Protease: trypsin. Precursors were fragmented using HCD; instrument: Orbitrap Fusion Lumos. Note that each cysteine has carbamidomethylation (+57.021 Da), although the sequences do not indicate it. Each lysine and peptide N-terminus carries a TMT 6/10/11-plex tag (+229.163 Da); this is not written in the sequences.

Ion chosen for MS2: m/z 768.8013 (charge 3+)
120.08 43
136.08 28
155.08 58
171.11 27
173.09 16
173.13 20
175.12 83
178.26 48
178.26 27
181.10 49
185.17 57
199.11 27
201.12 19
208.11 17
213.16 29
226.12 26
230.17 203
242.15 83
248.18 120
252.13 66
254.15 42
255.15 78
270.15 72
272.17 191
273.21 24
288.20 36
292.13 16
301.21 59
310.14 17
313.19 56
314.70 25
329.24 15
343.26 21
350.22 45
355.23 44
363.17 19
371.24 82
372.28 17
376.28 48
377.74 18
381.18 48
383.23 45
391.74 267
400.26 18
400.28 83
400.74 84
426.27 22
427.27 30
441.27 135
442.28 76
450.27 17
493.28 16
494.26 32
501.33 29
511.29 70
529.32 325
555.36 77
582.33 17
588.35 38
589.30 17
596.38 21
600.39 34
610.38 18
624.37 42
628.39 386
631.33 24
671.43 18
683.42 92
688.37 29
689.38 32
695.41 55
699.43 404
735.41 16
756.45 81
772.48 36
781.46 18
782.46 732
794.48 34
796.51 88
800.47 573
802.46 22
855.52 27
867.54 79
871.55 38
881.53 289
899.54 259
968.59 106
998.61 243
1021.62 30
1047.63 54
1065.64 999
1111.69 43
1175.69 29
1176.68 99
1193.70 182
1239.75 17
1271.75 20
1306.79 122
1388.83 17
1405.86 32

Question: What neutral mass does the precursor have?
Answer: In daltons, 2303.382, from (m/z − 1.00728) × 3.

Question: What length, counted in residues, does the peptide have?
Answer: 20 residues.

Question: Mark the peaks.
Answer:
y(1)	175.12
y(2)	272.17
y(3)	371.24
y(4)	442.28
y(5)	555.36
y(6)	683.42
y(7)	796.51
y(8)	867.54
y(9)	968.59
y(10)	1065.64
y(11)	1193.70
y(12)	1306.79
y(13)	1405.86
b(1)	301.21
b(2)	400.28
b(3)	529.32
b(4)	628.39
b(5)	699.43
b(6)	800.47
b(7)	899.54
b(8)	998.61
b(9)	1111.69
b(10)	1239.75
y(2)-NH3	255.15
y(10)-H2O	1047.63
y(11)-H2O	1175.69
y(11)-NH3	1176.68
y(11)-H2O++	588.35
y(13)-NH3	1388.83
y(15)-H2O++	794.48
b(4)-H2O	610.38
b(6)-H2O	782.46
b(7)-H2O	881.53
a(1)	273.21
a(2)	372.28
a(3)	501.33
a(4)	600.39
a(5)	671.43
a(6)	772.48
a(7)	871.55
internal AT-H2O	155.08
internal VA	171.11
internal AT	173.09
internal TV-CO	173.13
internal PT-H2O	181.10
internal VI-CO	185.17
internal PT	199.11
internal TV	201.12
internal VI	213.16
internal QP	226.12
internal IQ	242.15
internal PTA-H2O	252.13
internal PTA	270.15
internal ALQ	313.19
internal LQL	355.23
internal PTAL	383.23
internal ALQL	426.27
internal PTALQ	511.29
internal PTALQL	624.37
intact tag	230.17

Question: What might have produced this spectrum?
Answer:
* AVEVATVVIQPTALQLAVPR [99%]

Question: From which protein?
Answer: Prostaglandin F2 receptor negative regulator (Ptgfrn, A0A9J7J584), residues 421 to 440 (not unique: other genes encoding it, 1).

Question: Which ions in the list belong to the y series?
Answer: y1, y2, y3, y4, y5, y6, y7, y8, y9, y10, y11, y12 and y13.

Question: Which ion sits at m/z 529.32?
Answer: The annotation at m/z 529.32 is b(3), which stands for the first 3 residues (AVE), charge 1+.